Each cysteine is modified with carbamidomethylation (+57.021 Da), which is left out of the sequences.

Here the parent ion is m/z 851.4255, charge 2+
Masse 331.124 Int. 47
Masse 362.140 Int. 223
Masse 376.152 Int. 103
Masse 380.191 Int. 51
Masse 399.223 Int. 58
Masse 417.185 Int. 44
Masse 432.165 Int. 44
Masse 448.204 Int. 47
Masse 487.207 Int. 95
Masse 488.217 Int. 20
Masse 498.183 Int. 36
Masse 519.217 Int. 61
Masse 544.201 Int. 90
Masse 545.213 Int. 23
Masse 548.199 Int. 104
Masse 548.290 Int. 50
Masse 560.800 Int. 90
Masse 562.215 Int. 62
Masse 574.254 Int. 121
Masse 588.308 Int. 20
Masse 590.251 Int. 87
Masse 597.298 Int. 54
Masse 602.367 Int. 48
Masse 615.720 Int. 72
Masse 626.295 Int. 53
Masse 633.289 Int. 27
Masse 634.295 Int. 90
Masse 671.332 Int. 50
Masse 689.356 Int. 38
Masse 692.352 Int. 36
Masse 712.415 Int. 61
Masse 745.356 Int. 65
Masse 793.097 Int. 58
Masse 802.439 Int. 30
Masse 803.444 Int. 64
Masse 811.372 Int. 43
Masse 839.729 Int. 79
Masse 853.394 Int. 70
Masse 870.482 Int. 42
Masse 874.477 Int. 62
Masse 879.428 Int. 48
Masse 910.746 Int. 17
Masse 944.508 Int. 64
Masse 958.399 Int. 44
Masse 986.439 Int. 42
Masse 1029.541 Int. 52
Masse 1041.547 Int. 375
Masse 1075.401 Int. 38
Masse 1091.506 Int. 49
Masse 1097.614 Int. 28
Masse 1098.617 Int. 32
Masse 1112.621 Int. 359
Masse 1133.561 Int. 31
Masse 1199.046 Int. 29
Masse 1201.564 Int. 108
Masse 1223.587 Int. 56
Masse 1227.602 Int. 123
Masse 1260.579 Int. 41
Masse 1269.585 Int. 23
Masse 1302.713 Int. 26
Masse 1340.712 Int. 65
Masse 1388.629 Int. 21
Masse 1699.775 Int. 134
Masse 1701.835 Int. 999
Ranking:
1. DVM[+15.9949]IDAPAAIDDAQLK	probable, 90%
Calculated mass: 1700.8291 Da | Precursor error: +4.3 ppm | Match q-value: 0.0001 | From protein: Aspartate--tRNA ligase (aspS, A5FKJ2) | Location: 559-574
Marked peaks:
1701.835,parent
1041.547,y10
362.140,b3
1227.602,y12
376.152,int M[+15.9949]ID
590.251,b5
1340.712,y13
944.508,y9
548.290,y11-NH3^2+
671.332,y6-H2O
811.372,b8-H2O
689.356,y6
802.439,y7

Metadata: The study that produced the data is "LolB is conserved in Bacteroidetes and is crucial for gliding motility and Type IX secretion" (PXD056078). Sample source (organism): Flavobacterium johnsoniae. Protease used: trypsin. Data were collected on timsTOF Pro.